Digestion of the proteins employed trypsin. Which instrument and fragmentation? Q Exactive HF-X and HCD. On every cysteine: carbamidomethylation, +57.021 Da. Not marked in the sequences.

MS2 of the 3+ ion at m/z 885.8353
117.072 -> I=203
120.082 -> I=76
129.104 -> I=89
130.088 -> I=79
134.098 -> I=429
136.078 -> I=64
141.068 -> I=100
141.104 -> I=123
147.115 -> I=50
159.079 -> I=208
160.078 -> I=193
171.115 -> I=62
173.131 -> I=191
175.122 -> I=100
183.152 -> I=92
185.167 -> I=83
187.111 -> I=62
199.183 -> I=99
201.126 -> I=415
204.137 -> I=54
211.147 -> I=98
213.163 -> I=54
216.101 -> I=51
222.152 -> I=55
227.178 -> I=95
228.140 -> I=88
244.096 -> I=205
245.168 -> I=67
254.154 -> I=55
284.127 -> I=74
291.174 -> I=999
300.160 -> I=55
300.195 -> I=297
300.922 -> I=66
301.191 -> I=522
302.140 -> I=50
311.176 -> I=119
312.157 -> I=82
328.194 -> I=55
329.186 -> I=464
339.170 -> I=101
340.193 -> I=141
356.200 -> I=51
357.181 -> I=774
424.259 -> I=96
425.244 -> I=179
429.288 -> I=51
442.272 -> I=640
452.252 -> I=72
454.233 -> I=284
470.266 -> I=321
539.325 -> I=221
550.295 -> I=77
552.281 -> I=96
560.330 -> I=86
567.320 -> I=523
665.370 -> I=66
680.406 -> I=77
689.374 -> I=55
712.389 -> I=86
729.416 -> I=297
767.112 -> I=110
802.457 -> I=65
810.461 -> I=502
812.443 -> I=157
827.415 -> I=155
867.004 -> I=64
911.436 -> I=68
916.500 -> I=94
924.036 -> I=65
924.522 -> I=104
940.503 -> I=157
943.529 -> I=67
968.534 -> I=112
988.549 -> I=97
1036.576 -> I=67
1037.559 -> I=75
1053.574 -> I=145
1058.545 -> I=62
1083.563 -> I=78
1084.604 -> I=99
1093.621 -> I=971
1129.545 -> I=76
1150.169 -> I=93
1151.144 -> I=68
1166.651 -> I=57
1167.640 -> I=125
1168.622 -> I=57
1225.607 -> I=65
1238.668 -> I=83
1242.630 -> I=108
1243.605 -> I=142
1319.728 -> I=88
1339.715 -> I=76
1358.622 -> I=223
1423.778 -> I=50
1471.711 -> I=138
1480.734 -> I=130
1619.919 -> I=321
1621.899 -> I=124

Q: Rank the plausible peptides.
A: IGN(deam)ALPLENIPVGTVIHNIEMKPGK [confident]

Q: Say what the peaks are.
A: 129.104 [y1-H2O]; 130.088 [y1-NH3]; 147.115 [y1]; 171.115 [b2]; 187.111 [y2-NH3]; 204.137 [y2]; 244.096 [internal GN(deam)A]; 254.154 [internal PVG]; 300.160 [internal N(deam)AL]; 301.191 [y3]; 329.186 [a4]; 339.170 [b4-H2O]; 340.193 [internal PLE]; 357.181 [b4]; 424.259 [internal NIPV]; 429.288 [y4]; 442.272 [a5]; 452.252 [b5-H2O]; 454.233 [internal PLEN]; 470.266 [b5]; 539.325 [a6]; 550.295 [b6-NH3]; 560.330 [y5]; 567.320 [b6]; 680.406 [b7]; 689.374 [y6]; 802.457 [y7]; 810.461 [y15^2]; 867.004 [y16^2]; 916.500 [y8]; 988.549 [y18^2]; 1036.576 [b10]; 1053.574 [y9]; 1084.604 [y20-H2O^2]; 1093.621 [y20^2]; 1150.169 [y21^2]; 1166.651 [y10]; 1423.778 [y13]; 1619.919 [y15]